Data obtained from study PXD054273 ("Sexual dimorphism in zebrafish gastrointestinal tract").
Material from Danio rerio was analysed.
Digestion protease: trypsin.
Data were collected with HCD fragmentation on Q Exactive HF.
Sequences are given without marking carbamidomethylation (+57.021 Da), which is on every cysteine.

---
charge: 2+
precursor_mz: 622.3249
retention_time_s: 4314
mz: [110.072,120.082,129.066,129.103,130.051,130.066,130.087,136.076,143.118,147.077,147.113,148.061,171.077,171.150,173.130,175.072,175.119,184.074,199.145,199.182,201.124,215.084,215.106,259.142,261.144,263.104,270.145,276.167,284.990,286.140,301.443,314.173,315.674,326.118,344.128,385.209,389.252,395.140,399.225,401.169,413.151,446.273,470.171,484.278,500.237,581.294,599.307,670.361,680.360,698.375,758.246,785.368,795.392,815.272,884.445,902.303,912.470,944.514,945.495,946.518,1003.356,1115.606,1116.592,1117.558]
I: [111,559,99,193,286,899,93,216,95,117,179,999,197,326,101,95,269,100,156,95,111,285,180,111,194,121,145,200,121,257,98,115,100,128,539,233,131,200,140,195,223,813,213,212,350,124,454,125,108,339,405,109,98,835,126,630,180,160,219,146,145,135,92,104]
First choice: VVDGLDVVDAIE (very high)
Modifications: none
Monoisotopic mass: 1242.6343 Da
Error: +0.7 ppm
Bond coverage: 8 of 11
Organism: Danio rerio
Neutral mass: 1242.635 Da
Termini: one end was not made by the enzyme
Order not shown by the fragments: G4-L5, V8-D9
Marked peaks:
y1: 148.061
y2: 261.144
b2: 199.145
b3: 314.173
b5: 484.278
b6: 599.307
b7: 698.375
b9: 912.470
y1-H2O: 130.051
b6-H2O: 581.294
b7-H2O: 680.360
a2: 171.150
int. DGL: 286.140
int. VDGL: 385.209
int. VDAI: 399.225
int. DGLD: 401.169